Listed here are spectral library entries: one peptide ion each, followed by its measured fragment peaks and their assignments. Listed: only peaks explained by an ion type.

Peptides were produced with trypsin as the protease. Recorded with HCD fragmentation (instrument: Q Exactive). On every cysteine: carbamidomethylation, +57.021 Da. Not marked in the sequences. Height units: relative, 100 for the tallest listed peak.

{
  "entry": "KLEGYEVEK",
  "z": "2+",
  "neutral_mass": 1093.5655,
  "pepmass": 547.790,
  "peaks": [[129.103, 100, "y1-H2O"], [130.087, 28, "y1-NH3"], [136.076, 16, "immonium Y"], [147.113, 35, "y1"], [214.191, 3, "a2"], [224.176, 6, "b2-H2O"], [225.160, 5, "b2-NH3"], [242.187, 6, "b2"], [258.145, 19, "y2-H2O"], [276.156, 11, "y2"], [300.155, 7, "int LEG"], [332.125, 4, "int EGY-H2O"], [343.236, 5, "a3"], [350.135, 12, "int EGY"], [353.220, 6, "b3-H2O"], [371.230, 4, "b3"], [375.224, 13, "y3"], [392.184, 3, "int YEV"], [449.204, 5, "int GYEV"], [479.178, 10, "int EGYE"], [486.256, 2, "y4-H2O"], [504.270, 3, "y4"], [539.276, 4, "prec-NH3^2"], [591.316, 4, "b5"], [703.334, 2, "b6-NH3"], [720.357, 12, "b6"], [724.353, 15, "y6"], [791.432, 2, "a7"], [819.423, 6, "b7"], [835.388, 7, "y7-H2O"], [853.395, 24, "y7"]]
}
Confidence in the match: 0.99

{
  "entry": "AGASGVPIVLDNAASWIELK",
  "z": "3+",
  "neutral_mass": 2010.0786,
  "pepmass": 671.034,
  "peaks": [[129.066, 33, "b2"], [129.103, 35, "y1-H2O"], [130.086, 22, "y1-NH3"], [147.113, 48, "y1"], [158.093, 9, "int NA-CO"], [159.077, 10, "int AS"], [159.092, 50, "immonium W"], [183.149, 96, "int PI-CO"], [185.166, 17, "int IV-CO"], [186.088, 10, "int NA"], [198.088, 13, "int GAS-H2O"], [200.103, 19, "b3"], [201.124, 11, "int LD-CO"], [211.144, 100, "int PI"], [213.161, 15, "int IV"], [215.139, 8, "int IE-CO"], [216.099, 18, "int GAS"], [226.119, 10, "int SGV-H2O"], [229.119, 14, "int LD"], [230.077, 17, "int DN"], [243.135, 22, "int IE"], [244.130, 12, "int SGV"], [246.124, 11, "int SW-CO"], [254.151, 27, "int GVP"], [260.197, 46, "y2"], [273.119, 7, "int GASG"], [274.119, 28, "int SW"], [287.136, 11, "b4"], [301.115, 10, "int DNA"], [310.213, 74, "int VPI"], [315.166, 11, "int ASGV"], [316.162, 10, "a5"], [326.144, 20, "b5-H2O"], [328.186, 10, "int VLD"], [341.182, 27, "int SGVP"], [343.161, 10, "int LDN"], [344.157, 38, "b5"], [371.229, 47, "y3-H2O"], [387.203, 14, "int SWI"], [389.240, 42, "y3"], [414.198, 7, "int LDNA"], [415.230, 58, "y7-NH3^2"], [423.299, 14, "int PIVL"], [425.213, 43, "b6-H2O"], [429.215, 11, "int WIE"], [442.230, 14, "int VLDN"], [443.226, 55, "b6"], [502.324, 44, "y4"], [516.247, 15, "int SWIE"], [538.323, 38, "int PIVLD"], [540.278, 11, "b7"], [625.372, 9, "a8"], [635.350, 14, "b8-H2O"], [652.367, 14, "int PIVLDN"], [653.368, 28, "b8"], [688.405, 31, "y5"], [752.428, 19, "b9"], [775.436, 62, "y6"], [846.472, 64, "y7"], [917.515, 18, "y8"], [1031.555, 20, "y9"], [1129.556, 13, "y10-NH3"], [1146.581, 36, "y10"], [1259.673, 18, "y11"], [1358.742, 12, "y12"]]
}
Confidence in the match: 0.99

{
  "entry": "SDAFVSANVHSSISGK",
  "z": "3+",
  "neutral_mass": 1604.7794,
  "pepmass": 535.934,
  "peaks": [[120.081, 32, "immonium F"], [129.103, 100, "y1-H2O"], [130.086, 18, "y1-NH3"], [147.113, 22, "y1"], [175.071, 9, "a2"], [186.124, 5, "y2-H2O"], [203.066, 18, "b2"], [204.135, 8, "y2"], [274.104, 9, "b3"], [291.165, 3, "y3"], [543.784, 4, "y11^2"], [560.309, 3, "y6-H2O"], [578.321, 6, "y6"], [715.373, 10, "y7"], [928.485, 4, "y9"], [1086.557, 6, "y11"]]
}
Confidence in the match: 0.99

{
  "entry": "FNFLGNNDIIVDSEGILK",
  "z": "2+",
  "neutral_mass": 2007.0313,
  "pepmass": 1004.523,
  "peaks": [[120.081, 73, "immonium F"], [129.103, 46, "y1-H2O"], [130.086, 12, "y1-NH3"], [147.113, 14, "y1"], [171.114, 6, "int LG"], [201.124, 10, "int DI-CO"], [227.175, 7, "int II"], [229.118, 10, "int DI"], [234.123, 12, "a2"], [245.093, 13, "b2-NH3"], [260.199, 14, "y2"], [262.119, 100, "b2"], [409.189, 41, "b3"], [430.303, 19, "y4"], [559.344, 6, "y5"], [646.377, 25, "y6"], [761.403, 17, "y7"], [860.473, 28, "y8"], [973.560, 32, "y9"], [1086.642, 11, "y10"], [1486.780, 16, "y14"]]
}
Confidence in the match: 0.99

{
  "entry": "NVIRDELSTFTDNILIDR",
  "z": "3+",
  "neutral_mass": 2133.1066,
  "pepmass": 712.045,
  "peaks": [[120.081, 100, "immonium F"], [173.128, 4, "int LS-CO"], [175.119, 40, "y1"], [183.113, 4, "int LS-H2O"], [186.124, 25, "a2"], [199.181, 34, "int IL-CO"], [200.139, 5, "int NI-CO"], [201.123, 11, "int LS"], [214.118, 11, "b2"], [215.140, 15, "int EL-CO"], [221.128, 8, "int TF-CO"], [227.175, 18, "int IL"], [228.134, 4, "int NI"], [229.118, 8, "int ID"], [243.134, 17, "int EL"], [245.076, 4, "int DE"], [249.123, 6, "int TF"], [290.146, 10, "y2"], [331.123, 4, "int TDN"], [342.203, 7, "int LID"], [403.230, 19, "y3"], [499.288, 5, "y4-NH3"], [514.263, 4, "int IRDE"], [516.314, 51, "y4"], [598.334, 5, "b5"], [629.400, 12, "y5"], [699.378, 4, "a6"], [726.422, 3, "y6-NH3"], [727.370, 22, "b6"], [743.443, 15, "y6"], [812.465, 3, "a7"], [840.456, 17, "b7"], [858.466, 23, "y7"], [909.482, 10, "b8-H2O"], [927.489, 16, "b8"], [942.495, 7, "y8-NH3"], [959.518, 28, "y8"], [1000.537, 6, "a9"], [1028.536, 15, "b9"], [1106.579, 9, "y9"], [1175.603, 5, "b10"], [1190.597, 3, "y10-NH3"], [1391.672, 4, "b12"]]
}
Confidence in the match: 0.99